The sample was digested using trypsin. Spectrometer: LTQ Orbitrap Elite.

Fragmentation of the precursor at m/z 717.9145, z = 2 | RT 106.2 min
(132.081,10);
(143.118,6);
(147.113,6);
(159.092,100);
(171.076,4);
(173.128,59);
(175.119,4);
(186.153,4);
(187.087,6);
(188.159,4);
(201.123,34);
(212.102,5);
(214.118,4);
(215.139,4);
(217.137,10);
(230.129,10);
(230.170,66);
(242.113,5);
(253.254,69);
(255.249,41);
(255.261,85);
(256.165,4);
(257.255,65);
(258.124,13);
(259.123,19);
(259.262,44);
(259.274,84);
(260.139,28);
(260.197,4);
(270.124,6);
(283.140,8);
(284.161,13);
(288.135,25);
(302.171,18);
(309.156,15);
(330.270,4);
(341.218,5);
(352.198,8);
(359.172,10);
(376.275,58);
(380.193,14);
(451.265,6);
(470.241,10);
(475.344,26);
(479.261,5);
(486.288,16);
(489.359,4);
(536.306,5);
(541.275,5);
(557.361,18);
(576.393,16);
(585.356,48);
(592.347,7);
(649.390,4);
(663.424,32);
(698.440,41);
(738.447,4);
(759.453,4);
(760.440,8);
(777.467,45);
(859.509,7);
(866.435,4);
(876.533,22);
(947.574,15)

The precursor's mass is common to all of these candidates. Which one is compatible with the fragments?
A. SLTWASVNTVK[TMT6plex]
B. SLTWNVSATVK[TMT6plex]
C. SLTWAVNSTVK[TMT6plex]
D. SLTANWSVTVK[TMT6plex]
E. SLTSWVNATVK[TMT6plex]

C

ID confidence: very high, 99%
Labelled peaks:
159.092 → imm. W
173.128 → a2
201.123 → b2
230.170 → tag ion
284.161 → b3-18
302.171 → b3
359.172 → int TWA
376.275 → y1
470.241 → b4-18
475.344 → y2
541.275 → b5-18
576.393 → y3
663.424 → y4
759.453 → y5-18
760.440 → y5-17
777.467 → y5
859.509 → y6-17
876.533 → y6
947.574 → y7